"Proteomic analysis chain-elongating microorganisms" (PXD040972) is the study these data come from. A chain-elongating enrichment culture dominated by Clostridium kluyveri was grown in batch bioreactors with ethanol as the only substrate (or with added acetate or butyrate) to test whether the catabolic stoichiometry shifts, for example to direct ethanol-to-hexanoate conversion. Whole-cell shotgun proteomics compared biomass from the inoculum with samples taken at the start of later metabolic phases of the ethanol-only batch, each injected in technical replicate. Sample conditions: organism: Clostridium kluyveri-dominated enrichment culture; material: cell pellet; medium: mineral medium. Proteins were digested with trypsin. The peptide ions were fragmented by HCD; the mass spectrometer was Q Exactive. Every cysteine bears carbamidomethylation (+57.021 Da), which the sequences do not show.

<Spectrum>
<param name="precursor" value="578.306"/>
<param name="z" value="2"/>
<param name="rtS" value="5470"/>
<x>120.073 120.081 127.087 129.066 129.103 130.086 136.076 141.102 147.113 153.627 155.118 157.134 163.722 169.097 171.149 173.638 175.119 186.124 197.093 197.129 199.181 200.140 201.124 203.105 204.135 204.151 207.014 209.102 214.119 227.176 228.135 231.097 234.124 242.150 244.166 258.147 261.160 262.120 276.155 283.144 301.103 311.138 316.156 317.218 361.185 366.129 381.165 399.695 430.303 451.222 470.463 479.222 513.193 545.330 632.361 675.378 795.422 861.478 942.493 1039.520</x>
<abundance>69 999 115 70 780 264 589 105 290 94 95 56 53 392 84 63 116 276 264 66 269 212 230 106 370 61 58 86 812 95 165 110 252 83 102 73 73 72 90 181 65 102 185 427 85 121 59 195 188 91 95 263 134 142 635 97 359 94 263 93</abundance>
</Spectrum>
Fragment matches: y1 +K 147.113, y2 +G 204.135, y3 +L 317.218, y4 +I 430.303, y5 +D 545.330, y6 +S 632.361, y7 +Y 795.422, y8 +F 942.493, b2 +VN 214.119, b3 +F 361.185, y1-H2O 129.103, y1-NH3 130.086, b2-NH3 197.093, a2 186.124, IL-CO internal 199.181, IL internal 227.176, NF-CO internal 234.124, NF internal 262.120, FY-CO internal 283.144, FY internal 311.138, YSD internal 366.129, immonium F 120.081, immonium Y 136.076
First choice: VNFYSDILGK [0.99]
Chemical formula: C54H82N12O16
Theoretical neutral mass: 1154.5972 Da
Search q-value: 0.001
Measured neutral mass: 1154.597 Da
Order taken from the database: V1-N2